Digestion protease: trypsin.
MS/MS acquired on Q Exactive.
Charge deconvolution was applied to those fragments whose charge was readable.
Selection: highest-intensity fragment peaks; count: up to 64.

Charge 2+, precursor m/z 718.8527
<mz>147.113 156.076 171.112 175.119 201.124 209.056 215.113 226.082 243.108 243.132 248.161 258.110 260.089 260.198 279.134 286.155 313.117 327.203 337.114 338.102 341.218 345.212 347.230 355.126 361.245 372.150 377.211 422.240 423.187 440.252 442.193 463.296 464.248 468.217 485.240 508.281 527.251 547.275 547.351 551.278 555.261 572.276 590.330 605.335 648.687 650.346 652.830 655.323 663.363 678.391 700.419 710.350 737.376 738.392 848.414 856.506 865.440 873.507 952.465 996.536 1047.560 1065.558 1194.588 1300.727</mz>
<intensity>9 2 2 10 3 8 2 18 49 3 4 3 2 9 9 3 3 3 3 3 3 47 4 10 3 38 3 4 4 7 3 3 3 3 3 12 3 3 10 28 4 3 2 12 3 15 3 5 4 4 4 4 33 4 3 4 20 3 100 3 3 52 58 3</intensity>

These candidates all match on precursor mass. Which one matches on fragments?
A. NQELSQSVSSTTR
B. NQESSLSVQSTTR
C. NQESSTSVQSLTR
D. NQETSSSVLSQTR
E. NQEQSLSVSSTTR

Option A: NQELSQSVSSTTR. Matched b and y ions by option: 14 for A, 7 for B, 5 for C, 5 for D and 10 for E.

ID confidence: almost certain, 99%
Ions assigned: 175.119: y1; 201.124: int. LS; 215.113: a2; 226.082: b2-NH3; 243.108: b2; 243.132: int. EL; 258.110: int. QE; 355.126: b3-NH3; 372.150: b3; 377.211: y3; 464.248: y4; 468.217: b4-NH3; 485.240: b4; 551.278: y5; 572.276: b5; 650.346: y6; 652.830: y12-H2O^2; 710.350: p-NH3^2; 737.376: y7; 848.414: y8-NH3; 865.440: y8; 952.465: y9; 1047.560: y10-H2O; 1065.558: y10; 1194.588: y11